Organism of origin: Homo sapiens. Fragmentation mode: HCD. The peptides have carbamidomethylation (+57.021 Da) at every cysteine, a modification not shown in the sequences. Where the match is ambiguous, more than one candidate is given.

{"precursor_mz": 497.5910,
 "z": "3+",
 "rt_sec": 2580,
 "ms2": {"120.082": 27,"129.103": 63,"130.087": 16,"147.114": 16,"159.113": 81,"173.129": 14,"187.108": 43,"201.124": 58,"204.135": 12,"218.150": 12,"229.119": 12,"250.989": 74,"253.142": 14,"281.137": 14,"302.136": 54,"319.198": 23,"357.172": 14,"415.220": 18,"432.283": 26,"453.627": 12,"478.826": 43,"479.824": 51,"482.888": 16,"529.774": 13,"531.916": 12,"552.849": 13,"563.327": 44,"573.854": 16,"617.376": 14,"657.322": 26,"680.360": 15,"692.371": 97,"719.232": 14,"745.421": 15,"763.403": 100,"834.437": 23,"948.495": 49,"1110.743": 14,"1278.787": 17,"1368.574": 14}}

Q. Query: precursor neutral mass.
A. Evaluating 3 × (m/z − 1.00728) gives 1489.751 Da.

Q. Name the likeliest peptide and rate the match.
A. SVDLQNAAEMLTAK
Confidence in the match: very high, 99%

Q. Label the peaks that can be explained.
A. 763.403 y7, 692.371 y6, 159.113 a2, 129.103 y1-H2O, 201.124 y2-NH3, 302.136 b3, 563.327 y5, 187.108 b2, 432.283 y4, 657.322 b6, 834.437 y8, 319.198 y3, 415.220 b4, 130.087 y1-NH3, 147.114 y1, 529.774 y10-H2O²⁺, 229.119 int. DL, 218.150 y2

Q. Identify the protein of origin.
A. Rho GTPase-activating protein 29 (ARHGAP29, Q52LW3), residues 98 to 111.